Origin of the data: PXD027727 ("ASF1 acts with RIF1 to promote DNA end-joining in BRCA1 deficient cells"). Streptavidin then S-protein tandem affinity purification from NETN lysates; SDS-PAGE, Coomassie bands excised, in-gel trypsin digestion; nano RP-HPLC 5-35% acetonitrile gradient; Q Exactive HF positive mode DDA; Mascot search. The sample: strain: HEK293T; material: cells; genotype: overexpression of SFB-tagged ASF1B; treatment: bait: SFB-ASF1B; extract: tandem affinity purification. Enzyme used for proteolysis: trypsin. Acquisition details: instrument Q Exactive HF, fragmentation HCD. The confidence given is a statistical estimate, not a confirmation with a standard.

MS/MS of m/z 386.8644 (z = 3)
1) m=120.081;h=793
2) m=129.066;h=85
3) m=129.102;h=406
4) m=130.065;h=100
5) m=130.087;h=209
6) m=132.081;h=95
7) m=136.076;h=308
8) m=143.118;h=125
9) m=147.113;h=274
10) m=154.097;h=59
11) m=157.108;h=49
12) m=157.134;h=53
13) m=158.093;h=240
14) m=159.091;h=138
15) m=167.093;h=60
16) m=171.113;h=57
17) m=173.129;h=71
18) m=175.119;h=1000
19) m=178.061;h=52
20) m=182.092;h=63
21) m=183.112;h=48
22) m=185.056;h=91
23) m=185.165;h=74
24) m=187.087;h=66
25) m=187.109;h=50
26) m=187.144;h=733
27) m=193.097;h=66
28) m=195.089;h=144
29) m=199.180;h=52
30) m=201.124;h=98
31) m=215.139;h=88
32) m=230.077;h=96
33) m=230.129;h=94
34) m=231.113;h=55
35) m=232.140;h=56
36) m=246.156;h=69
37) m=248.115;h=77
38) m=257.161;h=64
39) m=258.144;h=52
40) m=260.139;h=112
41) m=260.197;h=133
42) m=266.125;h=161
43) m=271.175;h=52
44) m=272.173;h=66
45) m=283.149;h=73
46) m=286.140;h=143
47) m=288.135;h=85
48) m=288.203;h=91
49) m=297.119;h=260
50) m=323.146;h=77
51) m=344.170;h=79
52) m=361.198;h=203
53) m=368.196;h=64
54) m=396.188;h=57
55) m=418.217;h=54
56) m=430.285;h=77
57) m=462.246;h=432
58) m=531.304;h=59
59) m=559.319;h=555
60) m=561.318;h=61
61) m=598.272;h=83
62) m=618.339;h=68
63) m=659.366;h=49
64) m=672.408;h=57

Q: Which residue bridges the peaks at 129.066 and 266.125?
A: The gap is 137.059, which matches histidine (H), residue mass 137.059.

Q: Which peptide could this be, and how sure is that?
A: AGHQFGVTWR
Confidence: 99%

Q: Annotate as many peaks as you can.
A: y1 at 175.12, y2 at 361.20, y3 at 462.25, y4 at 561.32, y5 at 618.34, b2 at 129.07, b3 at 266.13, b6 at 598.27, y1-18 at 157.11, y1-17 at 158.09, y2-17 at 344.17, b3-18 at 248.12, internal-GVT at 258.14, internal-GHQ at 323.15, imm F at 120.08, imm W at 159.09

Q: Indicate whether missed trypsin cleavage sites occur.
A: Zero missed sites.